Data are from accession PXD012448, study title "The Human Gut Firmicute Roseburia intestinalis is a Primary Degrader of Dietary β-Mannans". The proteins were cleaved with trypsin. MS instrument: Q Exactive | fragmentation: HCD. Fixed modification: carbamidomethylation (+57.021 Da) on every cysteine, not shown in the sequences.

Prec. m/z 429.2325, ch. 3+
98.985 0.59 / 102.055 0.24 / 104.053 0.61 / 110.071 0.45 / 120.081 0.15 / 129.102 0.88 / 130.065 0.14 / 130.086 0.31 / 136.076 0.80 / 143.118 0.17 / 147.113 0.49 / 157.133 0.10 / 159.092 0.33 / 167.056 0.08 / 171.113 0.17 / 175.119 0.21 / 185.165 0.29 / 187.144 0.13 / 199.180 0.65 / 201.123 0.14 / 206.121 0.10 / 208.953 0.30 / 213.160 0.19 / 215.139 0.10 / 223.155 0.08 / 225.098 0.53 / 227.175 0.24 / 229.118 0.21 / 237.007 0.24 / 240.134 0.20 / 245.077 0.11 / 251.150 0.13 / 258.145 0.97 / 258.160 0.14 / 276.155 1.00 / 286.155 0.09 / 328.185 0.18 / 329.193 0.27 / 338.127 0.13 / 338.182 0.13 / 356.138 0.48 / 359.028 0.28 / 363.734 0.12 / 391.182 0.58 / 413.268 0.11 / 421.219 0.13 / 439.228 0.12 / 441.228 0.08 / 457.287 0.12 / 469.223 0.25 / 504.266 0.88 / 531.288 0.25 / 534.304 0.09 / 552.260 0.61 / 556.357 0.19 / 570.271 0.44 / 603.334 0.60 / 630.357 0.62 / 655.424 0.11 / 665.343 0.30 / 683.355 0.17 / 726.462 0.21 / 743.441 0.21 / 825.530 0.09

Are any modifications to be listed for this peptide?
No.

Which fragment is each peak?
{"y1 +K": 147.113, "y2 +E": 276.155, "y3 +D": 391.182, "y4 +L": 504.266, "y5 +V": 603.334, "y9^2": 534.304, "b3 +MSH": 356.138, "b4 +I": 469.223, "b5 +T": 570.271, "b6 +I": 683.355, "y1-H2O": 129.102, "y1-NH3": 130.086, "y2-H2O": 258.145, "b3-H2O": 338.127, "b5-H2O": 552.260, "b6-H2O": 665.343, "a4": 441.228, "internal-IV-CO": 185.165, "internal-IT-CO": 187.144, "internal-LD-CO": 201.123, "internal-IV": 213.160, "internal-IT": 215.139, "internal-HI-CO": 223.155, "internal-SH": 225.098, "internal-LD": 229.118, "internal-DE": 245.077, "internal-HI": 251.150, "internal-VLD": 328.185, "internal-SHI": 338.182, "internal-SHIT": 439.228, "E immonium": 102.055, "M immonium": 104.053, "H immonium": 110.071}

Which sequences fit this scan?
1. MSHITIVLDEK (99%)

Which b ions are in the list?
b3, b4, b5 and b6.